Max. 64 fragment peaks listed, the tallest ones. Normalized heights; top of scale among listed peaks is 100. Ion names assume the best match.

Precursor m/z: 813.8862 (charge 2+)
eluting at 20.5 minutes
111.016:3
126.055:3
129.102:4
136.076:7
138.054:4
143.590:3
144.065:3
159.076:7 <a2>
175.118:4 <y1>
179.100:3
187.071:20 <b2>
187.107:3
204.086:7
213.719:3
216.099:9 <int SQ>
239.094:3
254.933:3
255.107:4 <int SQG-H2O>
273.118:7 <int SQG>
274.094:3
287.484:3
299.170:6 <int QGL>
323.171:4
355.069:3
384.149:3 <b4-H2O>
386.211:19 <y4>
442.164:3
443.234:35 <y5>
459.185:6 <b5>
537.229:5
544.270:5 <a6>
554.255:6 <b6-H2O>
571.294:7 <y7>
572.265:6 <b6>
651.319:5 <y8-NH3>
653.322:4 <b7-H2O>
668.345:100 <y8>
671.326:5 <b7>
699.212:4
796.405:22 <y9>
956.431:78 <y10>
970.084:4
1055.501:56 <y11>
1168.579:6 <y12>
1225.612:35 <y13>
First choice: DASQGLVC(+57.02)QPGAGPGGR
ID confidence: 99%
Mods: carbamidomethylation on C8 | Elemental formula: C65H107N23O24S | Monoisotopic mass: 1625.7580 Da | Explained intensity: 86% | Backbone bonds with an ion: 11 of 16 | Source protein: CCN family member 5 (CCN5, O76076) | Protein positions: 71-87 | Species: Homo sapiens

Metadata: The sample was prepared from Homo sapiens. The data were collected using HCD fragmentation.